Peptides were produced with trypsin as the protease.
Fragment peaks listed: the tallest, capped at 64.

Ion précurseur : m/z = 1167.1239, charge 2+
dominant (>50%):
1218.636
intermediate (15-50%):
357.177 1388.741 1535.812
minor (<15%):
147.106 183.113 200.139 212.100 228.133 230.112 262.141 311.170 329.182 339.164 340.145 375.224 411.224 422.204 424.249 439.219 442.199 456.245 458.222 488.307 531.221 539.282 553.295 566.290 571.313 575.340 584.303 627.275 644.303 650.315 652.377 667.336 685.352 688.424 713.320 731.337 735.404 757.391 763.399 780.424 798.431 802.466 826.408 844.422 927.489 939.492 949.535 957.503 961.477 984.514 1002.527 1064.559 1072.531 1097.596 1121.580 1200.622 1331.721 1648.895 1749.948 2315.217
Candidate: QVEVQTIFGLPGDFNLSLLDK [0.99]
Chemical formula: C107H169N25O33
Precursor error: +0.8 ppm
Explained intensity: 76%
Backbone bonds with an ion: 18 of 20
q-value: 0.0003
Precursor neutral mass: 2332.233 Da
Labelled peaks: a2 = 200.139, b2 = 228.133, int QT = 230.112, y2 = 262.141, a3 = 329.182, b3-H2O = 339.164, b3 = 357.177, y3 = 375.224, b4-NH3 = 439.219, b4 = 456.245, int EVQT = 458.222, y4 = 488.307, int PGDFN = 531.221, b5-H2O = 566.290, y5 = 575.340, b5 = 584.303, int PGDFNL = 644.303, b6-H2O = 667.336, b6 = 685.352, y6 = 688.424, b7-H2O = 780.424, b7 = 798.431, y7 = 802.466, b8-H2O = 927.489, y8 = 949.535, b9-H2O = 984.514, b9 = 1002.527, y9 = 1064.559, b10-H2O = 1097.596, y10 = 1121.580, y11-H2O = 1200.622, y11 = 1218.636, y12 = 1331.721, y13 = 1388.741, y14 = 1535.812, y15 = 1648.895, y16 = 1749.948